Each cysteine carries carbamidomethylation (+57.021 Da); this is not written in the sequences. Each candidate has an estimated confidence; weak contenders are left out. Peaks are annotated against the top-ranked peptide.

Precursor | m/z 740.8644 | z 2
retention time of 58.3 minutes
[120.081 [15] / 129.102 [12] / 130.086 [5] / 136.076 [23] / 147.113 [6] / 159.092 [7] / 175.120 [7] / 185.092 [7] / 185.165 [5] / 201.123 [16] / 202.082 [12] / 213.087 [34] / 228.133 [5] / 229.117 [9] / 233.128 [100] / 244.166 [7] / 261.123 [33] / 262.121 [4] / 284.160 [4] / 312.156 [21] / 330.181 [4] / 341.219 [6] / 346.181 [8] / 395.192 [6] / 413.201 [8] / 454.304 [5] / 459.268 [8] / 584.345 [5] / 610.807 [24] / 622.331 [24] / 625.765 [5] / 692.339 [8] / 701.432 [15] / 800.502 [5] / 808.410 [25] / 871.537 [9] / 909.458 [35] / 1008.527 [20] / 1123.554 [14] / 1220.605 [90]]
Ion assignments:
175.120 y1
346.181 y3
459.268 y4
622.331 y5
808.410 y6
909.458 y7
1008.527 y8
1123.554 y9
1220.605 y10
610.807 y10²⁺
692.339 y11²⁺
261.123 b2
233.128 a2
330.181 a3
185.092 int PD-CO
201.123 int VT
213.087 int PD
228.133 int IN
312.156 int PDV
413.201 int PDVT
136.076 immonium Y
159.092 immonium W
Rank 1: PYPDVTWYINGR
Estimated confidence: 0.99
Alternatives: none close
Calculated monoisotopic mass: 1479.7147 Da; Cleavages seen: 10 of 11; Protein: Titin (PSYICH_LOCUS13344, A0A9P0D1M7); Protein positions: 379-390; Protein's organism: Psylliodes chrysocephalus; Measured neutral mass: 1479.714 Da

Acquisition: Sample source (organism): Psylliodes chrysocephalus. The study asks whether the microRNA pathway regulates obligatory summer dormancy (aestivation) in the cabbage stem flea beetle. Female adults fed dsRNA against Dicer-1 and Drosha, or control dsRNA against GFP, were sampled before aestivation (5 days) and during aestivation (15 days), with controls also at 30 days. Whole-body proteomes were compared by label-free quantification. Digestion enzyme: trypsin. Instrument and fragmentation method: Q Exactive, HCD.